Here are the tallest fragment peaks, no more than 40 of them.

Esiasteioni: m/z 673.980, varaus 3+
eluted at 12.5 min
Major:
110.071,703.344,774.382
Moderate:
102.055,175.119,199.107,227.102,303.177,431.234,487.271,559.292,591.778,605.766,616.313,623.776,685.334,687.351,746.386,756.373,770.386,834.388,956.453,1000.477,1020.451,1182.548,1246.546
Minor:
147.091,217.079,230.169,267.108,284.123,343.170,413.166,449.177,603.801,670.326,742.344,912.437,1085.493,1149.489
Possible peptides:
* [+229.1629]-EGAESAPEGEM[+15.9949]QQQQR, probability 0.99
Mods: a TMT 6/10/11-plex tag on the N-terminus and oxidation on M11; Chemical formula: C77[13C]4H131N24[15N]O33S; Calculated monoisotopic mass: 2018.9166 Da; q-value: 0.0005; Organism: Danio rerio; Residues whose order the peaks leave open: E1-A3, G9-E10
Interpreted peaks: y1 175.119 | y2 303.177 | y3 431.234 | y4 559.292 | y5 687.351 | y6 834.388 | y8 1020.451 | y9 1149.489 | y10 1246.546 | y10(2+) 623.776 | b3 487.271 | b4 616.313 | b5 703.344 | b6 774.382 | b8 1000.477 | y5-17 670.326 | y6-64 770.386 | y8-64 956.453 | y9-64 1085.493 | y10-64 1182.548 | y10-64(2+) 591.778 | b5-18 685.334 | b6-18 756.373 | a6 746.386 | int PE-28 199.107 | int ES 217.079 | int PE 227.102 | int PEG 284.123 | int PEGE 413.166 | imm. E 102.055 | cleaved tag 230.169

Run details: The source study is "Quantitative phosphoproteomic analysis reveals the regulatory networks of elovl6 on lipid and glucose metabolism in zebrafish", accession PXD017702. Organism: Danio rerio. Sample conditions: material: liver; extract: IMAC phosphopeptide enrichment; tmt mix: wild type and elovl6 knockout livers. Proteins were cut into peptides with trypsin. Precursors were fragmented using HCD; instrument: Q Exactive Plus.